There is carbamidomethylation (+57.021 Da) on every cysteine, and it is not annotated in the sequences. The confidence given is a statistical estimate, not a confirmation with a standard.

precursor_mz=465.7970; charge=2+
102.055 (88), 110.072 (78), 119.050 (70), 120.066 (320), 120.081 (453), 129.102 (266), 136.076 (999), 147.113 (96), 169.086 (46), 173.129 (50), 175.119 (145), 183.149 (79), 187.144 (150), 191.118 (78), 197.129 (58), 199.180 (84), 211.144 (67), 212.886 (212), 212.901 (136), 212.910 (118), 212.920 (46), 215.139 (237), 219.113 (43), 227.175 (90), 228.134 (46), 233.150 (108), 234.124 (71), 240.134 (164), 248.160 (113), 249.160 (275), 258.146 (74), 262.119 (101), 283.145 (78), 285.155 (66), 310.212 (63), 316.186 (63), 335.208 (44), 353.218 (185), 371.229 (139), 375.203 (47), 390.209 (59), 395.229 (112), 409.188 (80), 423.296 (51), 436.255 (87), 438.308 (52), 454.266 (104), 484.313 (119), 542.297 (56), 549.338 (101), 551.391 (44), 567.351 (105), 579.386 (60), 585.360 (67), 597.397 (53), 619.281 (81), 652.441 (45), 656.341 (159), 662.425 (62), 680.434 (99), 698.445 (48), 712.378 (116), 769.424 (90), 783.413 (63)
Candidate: EKLILTLT
Certainty: confident
Mods: none; Formula: C43H79N9O13; Monoisotopic mass: 929.5797 Da; Share of listed intensity explained: 23%; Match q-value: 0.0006; Observed mass: 929.579 Da
Fragment ions: y_1 +T = 120.066; y_2 +L = 233.150; b_2 +EK = 258.146; b_3 +L = 371.229; b_4 +I = 484.313; b_5 +L = 597.397; b_6 +T = 698.445; y_2-H2O = 215.139; y_3-H2O = 316.186; b_2-H2O = 240.134; b_3-H2O = 353.218; b_5-H2O = 579.386; b_6-H2O = 680.434; a_1 = 102.055

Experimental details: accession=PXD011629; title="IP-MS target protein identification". Proteolytic enzyme: trypsin. Peptides were fragmented with HCD.